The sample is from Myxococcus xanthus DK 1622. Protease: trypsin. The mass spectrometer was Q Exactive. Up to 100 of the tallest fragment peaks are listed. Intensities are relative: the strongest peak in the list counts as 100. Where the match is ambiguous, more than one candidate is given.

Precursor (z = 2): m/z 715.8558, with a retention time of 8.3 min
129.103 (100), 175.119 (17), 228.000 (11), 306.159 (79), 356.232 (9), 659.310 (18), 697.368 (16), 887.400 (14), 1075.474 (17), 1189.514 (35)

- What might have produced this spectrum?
  #1 LKNSTSEHIDMR [confident, 99%]

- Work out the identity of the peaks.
  306.159 = y2; 1189.514 = y10; 659.310 = y11^2+; 175.119 = y1; 1075.474 = y9; 887.400 = y7; 356.232 = b3

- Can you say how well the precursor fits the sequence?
  theoretical_mz=715.8565; error=-0.9 ppm.

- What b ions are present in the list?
  b3.

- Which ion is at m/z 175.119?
  m/z 175.119, ion y1, the last residue (R), charge 1+.

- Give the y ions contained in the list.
  y1, y2, y7, y9, y10 and y11.